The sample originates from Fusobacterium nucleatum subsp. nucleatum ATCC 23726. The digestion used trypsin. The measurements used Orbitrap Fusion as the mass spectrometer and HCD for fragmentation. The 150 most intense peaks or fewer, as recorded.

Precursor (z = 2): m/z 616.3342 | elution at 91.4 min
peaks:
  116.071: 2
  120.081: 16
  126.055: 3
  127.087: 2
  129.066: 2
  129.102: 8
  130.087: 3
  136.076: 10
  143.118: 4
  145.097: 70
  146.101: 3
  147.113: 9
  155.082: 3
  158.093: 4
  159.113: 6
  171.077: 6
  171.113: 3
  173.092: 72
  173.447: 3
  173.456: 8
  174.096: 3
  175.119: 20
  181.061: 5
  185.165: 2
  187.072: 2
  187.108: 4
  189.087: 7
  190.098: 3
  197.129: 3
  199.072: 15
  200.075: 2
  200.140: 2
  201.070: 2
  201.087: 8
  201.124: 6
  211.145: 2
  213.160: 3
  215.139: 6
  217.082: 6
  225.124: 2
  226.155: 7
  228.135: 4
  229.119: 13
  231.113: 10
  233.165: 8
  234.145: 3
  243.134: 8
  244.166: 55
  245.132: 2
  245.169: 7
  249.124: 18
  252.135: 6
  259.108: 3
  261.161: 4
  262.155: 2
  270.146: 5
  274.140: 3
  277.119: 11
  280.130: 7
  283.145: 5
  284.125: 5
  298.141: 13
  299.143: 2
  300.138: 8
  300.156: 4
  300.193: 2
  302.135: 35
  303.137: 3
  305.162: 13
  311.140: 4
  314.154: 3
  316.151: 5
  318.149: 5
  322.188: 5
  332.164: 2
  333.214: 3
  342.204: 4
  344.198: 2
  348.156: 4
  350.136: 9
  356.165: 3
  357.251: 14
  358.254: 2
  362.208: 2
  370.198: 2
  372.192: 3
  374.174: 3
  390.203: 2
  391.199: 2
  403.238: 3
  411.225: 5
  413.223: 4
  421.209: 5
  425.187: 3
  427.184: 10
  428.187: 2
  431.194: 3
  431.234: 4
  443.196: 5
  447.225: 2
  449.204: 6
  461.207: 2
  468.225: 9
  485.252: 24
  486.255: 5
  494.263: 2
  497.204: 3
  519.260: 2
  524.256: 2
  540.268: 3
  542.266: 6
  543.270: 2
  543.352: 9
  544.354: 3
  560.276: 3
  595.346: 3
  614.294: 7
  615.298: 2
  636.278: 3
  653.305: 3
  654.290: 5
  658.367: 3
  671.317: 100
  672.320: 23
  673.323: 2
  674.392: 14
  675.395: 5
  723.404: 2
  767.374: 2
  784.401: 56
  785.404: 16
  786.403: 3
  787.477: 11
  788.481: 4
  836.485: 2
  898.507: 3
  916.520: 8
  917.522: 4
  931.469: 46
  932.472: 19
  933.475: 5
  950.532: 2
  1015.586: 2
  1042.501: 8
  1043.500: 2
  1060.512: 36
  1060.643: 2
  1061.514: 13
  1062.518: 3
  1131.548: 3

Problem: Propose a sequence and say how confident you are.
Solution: ESVELMSVLPK
Conf.: 99%
Runners-up: -

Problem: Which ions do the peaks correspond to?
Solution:
129.10: y1-H2O
130.09: y1-NH3
147.11: y1
189.09: a2
199.07: b2-H2O
200.08: b2-H2O 13C
217.08: b2
226.16: y2-H2O
244.17: y2
245.17: y2 13C
298.14: b3-H2O
299.14: b3-H2O 13C
300.14: int MSV-H2O
300.19: int SVL
314.15: int LMS-H2O
316.15: b3
318.15: int MSV
332.16: int LMS
342.20: int VEL
356.17: int ELM-H2O
357.25: y3
358.25: y3 13C
374.17: int ELM
427.18: b4-H2O
428.19: b4-H2O 13C
431.23: int LMSV
461.21: int ELMS
540.27: b5-H2O
543.35: y5
544.35: y5 13C
674.39: y6
675.40: y6 13C
787.48: y7
788.48: y7 13C
898.51: y8-H2O
916.52: y8
917.52: y8 13C
1015.59: y9
Probable second peptide in the scan: TAEFIGEYFR (2+, m/z 616.80): b2 173.09, y1 175.12, b3 302.14, y2 322.19, b4 449.20, y3 485.25, y4 614.29, y5 671.32, y6 784.40, y7 931.47, y8 1060.51, y9 1131.55